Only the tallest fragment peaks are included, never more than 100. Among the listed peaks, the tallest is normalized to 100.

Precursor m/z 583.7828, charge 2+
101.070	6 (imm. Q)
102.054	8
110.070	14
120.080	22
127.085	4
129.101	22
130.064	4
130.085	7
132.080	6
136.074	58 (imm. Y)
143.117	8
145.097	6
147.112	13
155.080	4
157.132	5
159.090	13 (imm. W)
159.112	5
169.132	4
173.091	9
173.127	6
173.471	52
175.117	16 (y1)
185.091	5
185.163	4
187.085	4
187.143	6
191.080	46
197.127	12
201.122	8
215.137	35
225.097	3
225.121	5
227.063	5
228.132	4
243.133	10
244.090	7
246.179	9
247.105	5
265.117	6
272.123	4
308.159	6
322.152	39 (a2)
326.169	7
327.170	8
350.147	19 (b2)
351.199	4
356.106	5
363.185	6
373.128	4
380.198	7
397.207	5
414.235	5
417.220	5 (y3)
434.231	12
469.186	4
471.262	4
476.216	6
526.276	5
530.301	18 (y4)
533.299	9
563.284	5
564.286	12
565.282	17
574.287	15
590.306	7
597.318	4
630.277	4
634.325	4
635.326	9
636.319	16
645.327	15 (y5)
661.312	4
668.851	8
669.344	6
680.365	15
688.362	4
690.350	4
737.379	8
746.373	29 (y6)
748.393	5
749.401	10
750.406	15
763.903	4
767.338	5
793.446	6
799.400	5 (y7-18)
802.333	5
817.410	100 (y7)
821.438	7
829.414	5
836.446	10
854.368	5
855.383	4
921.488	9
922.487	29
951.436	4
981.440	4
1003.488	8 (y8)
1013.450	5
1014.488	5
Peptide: YWATDLQNR
Reliability: near certain, 99%
Mods: none
Formula: C52H75N15O16
Theoretical neutral mass: 1165.5516 Da
Error: -0.5 ppm
Matched intensity: 31%
Cleavages seen: 7 of 8
Precursor neutral mass: 1165.551 Da
Residues whose order the peaks leave open: Q7-N8

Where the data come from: Taxon: Labeo rohita. Sample details: material: intestine tissue; treatment: vehicle (PBS injection); time: 48 hours post infection. The proteins had been digested by trypsin. The spectra come from Orbitrap Fusion, and fragmentation was by HCD.